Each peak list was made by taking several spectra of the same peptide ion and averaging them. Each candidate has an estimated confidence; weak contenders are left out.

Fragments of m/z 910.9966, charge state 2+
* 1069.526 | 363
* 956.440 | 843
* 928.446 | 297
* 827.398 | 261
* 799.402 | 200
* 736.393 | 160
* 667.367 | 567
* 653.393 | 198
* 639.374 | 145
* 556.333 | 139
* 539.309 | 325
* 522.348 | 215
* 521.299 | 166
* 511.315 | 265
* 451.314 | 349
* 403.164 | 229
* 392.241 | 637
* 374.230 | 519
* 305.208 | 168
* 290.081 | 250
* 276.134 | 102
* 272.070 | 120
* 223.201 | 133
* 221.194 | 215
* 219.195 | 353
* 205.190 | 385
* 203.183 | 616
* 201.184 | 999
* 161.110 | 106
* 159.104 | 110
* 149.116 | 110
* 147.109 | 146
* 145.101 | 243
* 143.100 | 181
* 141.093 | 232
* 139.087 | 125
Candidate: [iTRAQ8plex]-SFQC[Carbamidomethyl]ELVMAK[iTRAQ8plex]
P(correct): 99%
Modifications: an iTRAQ 8-plex tag on the N-terminus, carbamidomethylation on C4 and an iTRAQ 8-plex tag on K10
Monoisotopic mass: 1819.9786 Da
Bonds covered: 9 of 9
Organism: Arabidopsis thaliana
Stretches of unproven order: none
Identified fragments: int C[Carbamidomethyl]E-H2O = 272.07; int FQ = 276.13; int C[Carbamidomethyl]E = 290.08; tag ion = 305.21; b1 = 392.24; int C[Carbamidomethyl]EL = 403.16; y1 = 451.31; a2 = 511.32; b2-H2O = 521.30; y2 = 522.35; b2 = 539.31; a3 = 639.37; y3 = 653.39; b3 = 667.37; a4 = 799.40; b4 = 827.40; a5 = 928.45; b5 = 956.44; b6 = 1069.53

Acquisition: The specimen is from Arabidopsis thaliana. The data were collected using HCD fragmentation.